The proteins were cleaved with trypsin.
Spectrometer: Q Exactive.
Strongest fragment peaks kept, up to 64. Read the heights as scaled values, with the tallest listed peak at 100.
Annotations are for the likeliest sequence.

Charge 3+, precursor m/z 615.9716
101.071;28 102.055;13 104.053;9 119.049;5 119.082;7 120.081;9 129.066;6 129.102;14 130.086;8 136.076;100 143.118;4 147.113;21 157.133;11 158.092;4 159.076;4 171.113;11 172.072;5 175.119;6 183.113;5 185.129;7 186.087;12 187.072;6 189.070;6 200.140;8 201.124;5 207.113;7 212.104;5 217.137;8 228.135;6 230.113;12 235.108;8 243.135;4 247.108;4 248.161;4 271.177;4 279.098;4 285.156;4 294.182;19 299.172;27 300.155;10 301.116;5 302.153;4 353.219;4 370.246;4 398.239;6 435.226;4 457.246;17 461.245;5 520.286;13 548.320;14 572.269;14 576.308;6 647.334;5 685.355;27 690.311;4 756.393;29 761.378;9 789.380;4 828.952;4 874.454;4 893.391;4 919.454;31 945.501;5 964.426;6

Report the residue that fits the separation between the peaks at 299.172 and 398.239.
Gap: 99.067 | Match: valine (V) | Residue mass: 99.068

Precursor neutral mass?
1844.893 Da. Working: subtract the proton mass 1.00728 from the m/z, then multiply by 3.

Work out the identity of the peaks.
y1 +K	147.113
y2 +F	294.182
y3 +Y	457.246
y4 +D	572.269
y5 +L	685.355
y6 +A	756.393
y7 +Y	919.454
b2 +LG	171.113
b3 +Q	299.172
b4 +V	398.239
y1-H2O	129.102
y1-NH3	130.086
a2	143.118
a3	271.177
a4	370.246
internal AL-CO	157.133
internal GQ-CO	158.092
internal GE-CO	159.076
internal NG	172.072
internal AL	185.129
internal GQ	186.087
internal GE	187.072
internal QV-CO	200.140
internal YA-CO	207.113
internal TQ-H2O	212.104
internal QV	228.135
internal TQ	230.113
internal YA	235.108
internal DY	279.098
internal GQV	285.156
internal ALD	300.155
internal NGE	301.116
imm. Q	101.071
imm. E	102.055
imm. F	120.081
imm. Y	136.076

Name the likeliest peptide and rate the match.
LGQVNGETQYALDYFK
Est. probability: 0.99

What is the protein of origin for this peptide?
Manganese-dependent inorganic pyrophosphatase (ppaC, P37487), residues 39 to 54.

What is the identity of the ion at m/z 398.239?
m/z 398.239 represents b4, namely the first 4 residues (LGQV), charge 1+.

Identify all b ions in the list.
b2, b3 and b4.

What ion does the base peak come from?
Ion imm. Y is the peak at m/z 136.076: the immonium ion of tyrosine.